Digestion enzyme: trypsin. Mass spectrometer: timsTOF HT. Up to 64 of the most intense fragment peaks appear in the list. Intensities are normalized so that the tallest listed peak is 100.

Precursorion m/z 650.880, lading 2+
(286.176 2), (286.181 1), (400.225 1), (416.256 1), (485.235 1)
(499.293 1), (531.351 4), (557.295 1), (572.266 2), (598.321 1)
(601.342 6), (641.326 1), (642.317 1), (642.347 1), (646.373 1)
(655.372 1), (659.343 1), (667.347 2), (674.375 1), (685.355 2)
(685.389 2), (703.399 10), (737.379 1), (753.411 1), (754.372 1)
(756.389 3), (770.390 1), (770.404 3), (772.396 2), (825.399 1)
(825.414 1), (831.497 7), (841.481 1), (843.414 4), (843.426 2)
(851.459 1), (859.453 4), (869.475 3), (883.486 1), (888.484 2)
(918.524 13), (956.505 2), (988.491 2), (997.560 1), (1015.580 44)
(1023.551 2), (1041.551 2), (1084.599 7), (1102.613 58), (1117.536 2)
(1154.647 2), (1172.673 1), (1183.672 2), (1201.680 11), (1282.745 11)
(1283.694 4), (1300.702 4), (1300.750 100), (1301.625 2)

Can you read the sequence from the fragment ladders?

The precursor, m/z 650.880 with charge state 2+, has neutral mass 1299.745 Da.

y series, read from the C-terminus, beginning at water plus a proton (19.018):
y ion 531.351: +512.333 = a stretch of undetermined residues
y ion 646.373: +115.022 = D
y ion 703.399: +57.026 = G
y ion 831.497: +128.098 = K
y ion 918.524: +87.027 = S
y ion 1015.580: +97.056 = P
y ion 1102.613: +87.033 = S
y ion 1201.680: +99.067 = V
The whole peptide (MH+) lies 99.07 above the last y ion, matching V

The b series goes from the N-terminus, and its starting value is a proton (1.007):
b ion 286.176: +285.169 = a stretch of undetermined residues
b ion 655.372: +369.196 = a stretch of undetermined residues
b ion 770.404: +115.032 = D
b ion 883.486: +113.082 = L/I
b ion 1041.551: +158.065 = tentatively A + S, or G + T, order unknown
b ion 1154.647: +113.096 = L/I
From: last b ion; to: whole peptide (MH+ - H2O); difference: 128.10 = K

Reading, N- to C-terminus: VVSPSKGDL(158.065 Da)LK (unresolved stretches are given as masses). Each L may be isoleucine.

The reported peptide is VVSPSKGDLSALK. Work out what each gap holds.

Gap 158.065 -> SA (158.069)
The peptide's calculated mass is 1299.740 Da.

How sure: 0.99
Peaks accounted for: 531.351 is y5; 646.373 is y6; 703.399 is y7; 831.497 is y8; 416.256 is y8++; 918.524 is y9; 1015.580 is y10; 1102.613 is y11; 1201.680 is y12; 601.342 is y12++; 286.176 is b3; 655.372 is b7; 770.404 is b8; 883.486 is b9; 1041.551 is b11; 1154.647 is b12; 685.389 is y7-H2O; 997.560 is y10-H2O; 499.293 is y10-H2O++; 1084.599 is y11-H2O; 1183.672 is y12-H2O; 1023.551 is b11-H2O; 1300.750 is parent; 485.235 is int(PSKGD); 598.321 is int(PSKGDL)